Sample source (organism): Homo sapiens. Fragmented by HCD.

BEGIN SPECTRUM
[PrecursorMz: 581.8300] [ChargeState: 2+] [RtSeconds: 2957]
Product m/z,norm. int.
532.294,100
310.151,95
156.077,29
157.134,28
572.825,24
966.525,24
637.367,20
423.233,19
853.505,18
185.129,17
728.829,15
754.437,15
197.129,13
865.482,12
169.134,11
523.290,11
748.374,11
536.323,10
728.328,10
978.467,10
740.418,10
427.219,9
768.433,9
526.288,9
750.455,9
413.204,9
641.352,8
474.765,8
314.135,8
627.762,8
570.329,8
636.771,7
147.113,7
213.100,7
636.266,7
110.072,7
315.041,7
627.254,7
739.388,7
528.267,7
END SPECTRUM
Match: VPTDLTLLPGH - secure
Modifications: none | Formula: C53H87N13O16 | Theoretical neutral mass: 1161.6394 Da | Intensity explained: 74% | Bond coverage: 10 of 10 | Protein match: Signal-transducing adaptor protein 2 (STAP2, Q9UGK3) | Protein positions: 121-131 | Taxon: Homo sapiens | Neutral mass: 1161.645 Da | Order taken from the database: none
Peak identities: 532.294 y10 2+ | 310.151 y3 | 156.077 y1 | 572.825 p-H2O 2+ | 966.525 y9 | 637.367 y6 | 423.233 y4 | 853.505 b8 | 197.129 b2 | 865.482 y8 | 169.134 a2 | 523.290 y10-H2O 2+ | 536.323 y5 | 740.418 b7 | 427.219 internal-PTDL | 526.288 b5 | 750.455 y7 | 413.204 b4 | 641.352 internal-PTDLTL | 474.765 y9-H2O 2+ | 314.135 internal-PTD | 213.100 y2 | 110.072 Imm-H | 528.267 internal-PTDLT